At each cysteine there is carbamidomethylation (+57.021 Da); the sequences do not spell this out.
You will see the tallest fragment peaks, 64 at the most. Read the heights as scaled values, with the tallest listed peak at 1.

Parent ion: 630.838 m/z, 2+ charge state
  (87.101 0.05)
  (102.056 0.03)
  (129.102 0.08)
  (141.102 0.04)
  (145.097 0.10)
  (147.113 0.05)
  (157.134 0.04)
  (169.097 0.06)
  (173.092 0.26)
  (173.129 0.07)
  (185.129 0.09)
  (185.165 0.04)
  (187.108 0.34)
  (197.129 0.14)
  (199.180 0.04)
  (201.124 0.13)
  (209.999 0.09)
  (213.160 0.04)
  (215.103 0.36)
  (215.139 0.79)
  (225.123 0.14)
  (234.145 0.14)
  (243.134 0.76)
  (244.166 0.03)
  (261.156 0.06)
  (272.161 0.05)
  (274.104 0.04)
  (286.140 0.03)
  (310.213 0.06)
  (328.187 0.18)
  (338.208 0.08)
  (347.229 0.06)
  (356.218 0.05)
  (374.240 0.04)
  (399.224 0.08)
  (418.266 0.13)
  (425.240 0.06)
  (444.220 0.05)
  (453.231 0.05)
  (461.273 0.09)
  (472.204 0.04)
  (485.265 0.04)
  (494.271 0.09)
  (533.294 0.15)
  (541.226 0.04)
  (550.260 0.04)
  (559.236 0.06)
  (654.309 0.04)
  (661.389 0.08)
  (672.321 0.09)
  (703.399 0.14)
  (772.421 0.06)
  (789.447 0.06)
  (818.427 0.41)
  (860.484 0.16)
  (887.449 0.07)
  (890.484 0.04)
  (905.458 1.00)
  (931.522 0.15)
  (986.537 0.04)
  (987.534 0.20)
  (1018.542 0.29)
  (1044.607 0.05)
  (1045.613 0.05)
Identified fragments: a1 (102.06), y1-H2O (129.10), y1 (147.11), int. AI-CO (157.13), int. IS-CO (173.13), int. AI (185.13), int. VD-CO (187.11), int. IS (201.12), int. VD (215.10), a2 (215.14), b2-H2O (225.12), y2 (234.15), b2 (243.13), int. AIS (272.16), int. SN[+0.9840]A (274.10), int. N[+0.9840]AV (286.14), b3-H2O (338.21), y3 (347.23), b3 (356.22), int. VDAI (399.22), y4 (418.27), b4-H2O (425.24), y9(2+) (453.23), y5 (533.29), y7 (703.40), y8 (818.43), y9-H2O (887.45), y9 (905.46), y10 (1018.54)
Peptide call: ELISN[+0.9840]AVDAISK
Reliability: 0.99
Elemental formula: C54H93N13O21
Theoretical neutral mass: 1259.6609 Da
Intensity explained: 68%
Backbone bonds with an ion: 9 of 11
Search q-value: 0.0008
Species: Synechocystis sp.
Order not shown by the fragments: E1-L2, A6-V7

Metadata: The sample comes from Synechocystis sp. PCC 6803 substr. GT-I. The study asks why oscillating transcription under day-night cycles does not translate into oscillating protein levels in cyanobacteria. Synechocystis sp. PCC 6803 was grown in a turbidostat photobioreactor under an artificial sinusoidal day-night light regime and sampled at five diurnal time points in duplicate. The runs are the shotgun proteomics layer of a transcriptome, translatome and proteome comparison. Sample details: strain: PCC 6803 substrain GT-I; material: cells; medium: BG-11; setting: turbidostat photobioreactor, artificial day-night light regime, 7% CO2. Digest: trypsin. Fragmentation was carried out by HCD, with Q Exactive HF as the instrument.